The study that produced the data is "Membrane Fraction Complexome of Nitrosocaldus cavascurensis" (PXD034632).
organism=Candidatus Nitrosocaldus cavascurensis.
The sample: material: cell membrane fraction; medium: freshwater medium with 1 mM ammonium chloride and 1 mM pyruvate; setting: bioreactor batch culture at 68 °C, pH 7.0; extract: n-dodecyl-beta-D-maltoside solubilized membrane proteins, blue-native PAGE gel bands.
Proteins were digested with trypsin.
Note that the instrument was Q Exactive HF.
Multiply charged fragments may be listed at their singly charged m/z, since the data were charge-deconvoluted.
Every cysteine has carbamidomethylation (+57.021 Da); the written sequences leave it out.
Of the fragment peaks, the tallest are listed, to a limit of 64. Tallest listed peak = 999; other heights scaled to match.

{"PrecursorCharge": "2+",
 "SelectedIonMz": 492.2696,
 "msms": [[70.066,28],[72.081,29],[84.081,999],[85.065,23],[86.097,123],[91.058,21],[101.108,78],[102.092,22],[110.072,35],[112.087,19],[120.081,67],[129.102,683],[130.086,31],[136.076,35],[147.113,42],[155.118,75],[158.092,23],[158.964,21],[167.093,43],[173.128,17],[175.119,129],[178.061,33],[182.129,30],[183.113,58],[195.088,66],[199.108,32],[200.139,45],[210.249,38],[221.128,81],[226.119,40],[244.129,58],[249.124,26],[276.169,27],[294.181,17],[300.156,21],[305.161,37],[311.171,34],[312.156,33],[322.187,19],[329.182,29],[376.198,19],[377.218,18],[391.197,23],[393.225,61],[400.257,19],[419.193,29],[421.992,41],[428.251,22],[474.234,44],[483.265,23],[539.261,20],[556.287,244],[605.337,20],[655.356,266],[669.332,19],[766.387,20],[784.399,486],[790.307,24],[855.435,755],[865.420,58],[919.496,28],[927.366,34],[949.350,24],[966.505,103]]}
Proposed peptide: KAEVYAFR [99%]
PTMs: none
Molecular formula: C46H70N12O12
Precursor error: +1.0 ppm
Bond coverage: 7 of 7
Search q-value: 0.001
Protein: Uncharacterized protein (NCAV_1181, A0A2K5ARR9)
Observed mass: 982.525 Da
Peptide ends: one end was not made by the enzyme
Assigned peaks: immonium K-NH3 at 84.081, y7 at 855.435, y6 at 784.399, y5 at 655.356, y4 at 556.287, y1 at 175.119, a1 at 101.108, immonium F at 120.081, y3 at 393.225, b2-NH3 at 183.113, b2 at 200.139, y2-NH3 at 305.161, immonium Y at 136.076, b3-H2O at 311.171, b3-NH3 at 312.156, b2-H2O at 182.129, immonium V at 72.081, b3 at 329.182, y1-NH3 at 158.092, precursor-H2O(2+) at 483.265, b4 at 428.251, internal-AEV at 300.156, y4-NH3 at 539.261, y6-H2O at 766.387, immonium R-NH3 at 112.087, a4 at 400.257, y3-NH3 at 376.198, y2 at 322.187